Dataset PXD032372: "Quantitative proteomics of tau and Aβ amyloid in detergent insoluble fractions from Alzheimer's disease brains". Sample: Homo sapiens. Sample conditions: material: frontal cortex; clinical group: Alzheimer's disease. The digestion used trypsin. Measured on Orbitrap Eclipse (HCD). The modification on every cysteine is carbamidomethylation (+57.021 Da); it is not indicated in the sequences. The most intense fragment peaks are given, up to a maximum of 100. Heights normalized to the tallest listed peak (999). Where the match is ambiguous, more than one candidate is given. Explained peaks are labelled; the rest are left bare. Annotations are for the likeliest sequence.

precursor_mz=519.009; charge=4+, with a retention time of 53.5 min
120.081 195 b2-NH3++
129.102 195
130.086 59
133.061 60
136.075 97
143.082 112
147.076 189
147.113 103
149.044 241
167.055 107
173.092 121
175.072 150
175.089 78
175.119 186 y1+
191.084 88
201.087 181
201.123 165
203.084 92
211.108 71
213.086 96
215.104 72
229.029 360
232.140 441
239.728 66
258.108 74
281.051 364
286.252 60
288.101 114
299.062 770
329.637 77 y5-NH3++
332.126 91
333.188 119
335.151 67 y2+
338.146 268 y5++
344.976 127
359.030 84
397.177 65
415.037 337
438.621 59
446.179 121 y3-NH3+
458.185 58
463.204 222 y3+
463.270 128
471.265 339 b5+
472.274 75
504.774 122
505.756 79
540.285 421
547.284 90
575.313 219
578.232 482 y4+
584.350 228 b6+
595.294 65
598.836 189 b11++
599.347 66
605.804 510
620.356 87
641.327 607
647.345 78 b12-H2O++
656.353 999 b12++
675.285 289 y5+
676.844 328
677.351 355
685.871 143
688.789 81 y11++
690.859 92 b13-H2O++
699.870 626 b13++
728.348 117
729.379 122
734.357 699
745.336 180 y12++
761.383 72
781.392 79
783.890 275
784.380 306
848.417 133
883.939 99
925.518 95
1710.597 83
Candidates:
1) RVTGGLLDRLDDSPDQCR (0.99)
Modifications: only the fixed ones | Source protein: Ankyrin-3 (ANK3, Q12955) | Taxon: Homo sapiens | Order not shown by the fragments: R1-G5, D8-D11